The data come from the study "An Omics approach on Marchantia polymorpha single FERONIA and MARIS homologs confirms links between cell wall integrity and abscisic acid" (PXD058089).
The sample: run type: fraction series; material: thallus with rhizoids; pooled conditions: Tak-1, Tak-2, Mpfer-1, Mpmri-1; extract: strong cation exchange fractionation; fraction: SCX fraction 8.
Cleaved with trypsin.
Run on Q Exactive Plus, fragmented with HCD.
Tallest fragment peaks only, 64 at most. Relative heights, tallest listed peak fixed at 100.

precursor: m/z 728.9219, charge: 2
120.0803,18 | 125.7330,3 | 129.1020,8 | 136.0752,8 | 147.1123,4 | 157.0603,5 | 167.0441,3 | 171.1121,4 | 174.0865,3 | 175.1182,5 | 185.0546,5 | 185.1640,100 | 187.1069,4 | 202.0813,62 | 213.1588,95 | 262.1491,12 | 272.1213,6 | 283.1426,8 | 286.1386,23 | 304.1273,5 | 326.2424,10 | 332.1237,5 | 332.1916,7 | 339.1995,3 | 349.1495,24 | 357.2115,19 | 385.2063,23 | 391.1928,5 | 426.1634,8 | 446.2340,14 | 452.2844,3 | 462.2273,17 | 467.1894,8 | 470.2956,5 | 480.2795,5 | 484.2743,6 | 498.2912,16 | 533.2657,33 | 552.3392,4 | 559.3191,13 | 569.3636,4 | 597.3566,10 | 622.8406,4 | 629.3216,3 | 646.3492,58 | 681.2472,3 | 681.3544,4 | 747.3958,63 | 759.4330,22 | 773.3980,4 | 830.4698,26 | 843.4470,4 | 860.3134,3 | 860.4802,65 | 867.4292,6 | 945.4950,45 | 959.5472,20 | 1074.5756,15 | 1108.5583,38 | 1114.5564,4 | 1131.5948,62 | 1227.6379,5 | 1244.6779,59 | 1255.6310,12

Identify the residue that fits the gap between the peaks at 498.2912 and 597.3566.
The observed gap, 99.0654, agrees with the residue mass of valine (V), 99.0684.

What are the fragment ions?
y(1)-H2O 129.1020; y(1) 147.1123; internal LG 171.1121; a(2) 185.1640; b(2) 213.1588; internal GDV 272.1213; internal LGD 286.1386; b(3) 326.2424; y(3) 332.1916; internal VLGD 385.2063; y(4) 446.2340; a(5) 470.2956; y(9)++ 480.2795; b(5) 498.2912; y(5) 559.3191; a(6) 569.3636; b(6) 597.3566; y(12)++ 622.8406; y(6)-NH3 629.3216; y(6) 646.3492; y(7) 747.3958; y(8)-NH3 843.4470; y(8) 860.4802; y(9) 959.5472; y(10) 1074.5756; y(11) 1131.5948; y(12) 1244.6779

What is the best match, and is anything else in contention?
LVLGDVITSLNGQK (high, 99%)
Further peaks fit a co-eluting peptide: SNFYDALLAAESR, charge 2, m/z 728.86; its peaks: y(1) 175.1182; b(2) 202.0813; y(2) 262.1491; b(3) 349.1495; y(3) 391.1928; y(4) 462.2273; y(5) 533.2657; y(7) 759.4330; y(8) 830.4698; y(9) 945.4950; y(10) 1108.5583; y(11) 1255.6310